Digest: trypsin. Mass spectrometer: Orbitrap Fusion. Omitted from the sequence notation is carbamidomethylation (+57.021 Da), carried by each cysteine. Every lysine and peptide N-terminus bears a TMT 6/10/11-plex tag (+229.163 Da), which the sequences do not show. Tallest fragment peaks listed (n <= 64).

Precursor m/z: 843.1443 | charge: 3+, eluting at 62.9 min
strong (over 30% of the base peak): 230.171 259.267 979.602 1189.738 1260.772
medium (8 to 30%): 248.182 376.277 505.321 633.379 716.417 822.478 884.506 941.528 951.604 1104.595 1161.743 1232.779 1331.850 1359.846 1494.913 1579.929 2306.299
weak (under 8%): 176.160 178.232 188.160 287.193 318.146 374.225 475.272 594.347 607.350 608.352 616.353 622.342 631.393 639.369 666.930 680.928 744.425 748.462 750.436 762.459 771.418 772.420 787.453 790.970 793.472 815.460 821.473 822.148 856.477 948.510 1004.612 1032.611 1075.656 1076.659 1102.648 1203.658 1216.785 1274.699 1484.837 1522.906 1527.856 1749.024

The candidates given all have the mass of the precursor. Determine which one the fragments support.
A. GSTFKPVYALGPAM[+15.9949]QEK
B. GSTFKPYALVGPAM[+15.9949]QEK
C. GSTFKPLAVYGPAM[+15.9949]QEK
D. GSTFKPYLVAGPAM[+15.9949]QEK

GSTFKPLAVYGPAM[+15.9949]QEK, labeled C.

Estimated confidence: very high
Peak labels: 1260.772 is b8, 1189.738 is b7, 979.602 is b5, 230.171 is tag ion, 1359.846 is b9, 1161.743 is a7, 941.528 is y7-64, 951.604 is a5, 376.277 is y1, 1232.779 is a8, 884.506 is y6-64, 716.417 is y4-64, 1104.595 is y8-64, 1494.913 is a10, 1579.929 is b11, 1331.850 is a9, 505.321 is y2, 633.379 is y3, 1522.906 is b10, 622.342 is b4, 594.347 is a4, 1076.659 is b6, 787.453 is y5-64, 475.272 is b3, 1484.837 is y12-64, 616.353 is y3-17, 374.225 is b2, 1274.699 is y10-64, 948.510 is y6, 318.146 is int YGP, 1203.658 is y9-64, 287.193 is b1